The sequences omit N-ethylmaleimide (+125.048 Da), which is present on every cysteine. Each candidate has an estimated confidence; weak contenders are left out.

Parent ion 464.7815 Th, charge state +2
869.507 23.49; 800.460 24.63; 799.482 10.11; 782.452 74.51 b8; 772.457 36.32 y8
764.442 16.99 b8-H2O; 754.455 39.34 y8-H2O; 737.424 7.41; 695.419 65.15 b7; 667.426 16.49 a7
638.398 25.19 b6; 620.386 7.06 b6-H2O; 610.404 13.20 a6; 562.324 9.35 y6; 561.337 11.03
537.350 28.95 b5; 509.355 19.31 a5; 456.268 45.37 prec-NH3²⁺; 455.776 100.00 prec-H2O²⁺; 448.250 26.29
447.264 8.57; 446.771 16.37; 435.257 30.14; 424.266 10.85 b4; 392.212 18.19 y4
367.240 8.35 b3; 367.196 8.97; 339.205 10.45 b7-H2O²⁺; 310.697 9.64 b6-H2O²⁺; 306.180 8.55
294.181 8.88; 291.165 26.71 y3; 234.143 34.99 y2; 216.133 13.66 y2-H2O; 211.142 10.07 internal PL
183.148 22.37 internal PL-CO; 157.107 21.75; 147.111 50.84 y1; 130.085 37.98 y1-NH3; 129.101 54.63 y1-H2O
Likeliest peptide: RPLGLTGSK - almost certain, 99%
Modified residues: none
Elemental formula: C40H73N13O12
Error: -1.8 ppm
Matched intensity: 80%
Bonds covered: 7 of 8
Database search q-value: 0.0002
Measured neutral mass: 927.548 Da
Specificity: one end was not made by the enzyme
Order not shown by the fragments: P2-L3

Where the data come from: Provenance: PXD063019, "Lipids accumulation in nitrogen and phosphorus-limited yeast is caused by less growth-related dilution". Organisms in this study: Yarrowia lipolytica and Rhodotorula toruloides. The sample: strain: IFO0880; material: cells; method: label-free data-dependent acquisition, Orbitrap Fusion Lumos. The peptides result from digestion with trypsin. Spectra were acquired by HCD fragmentation.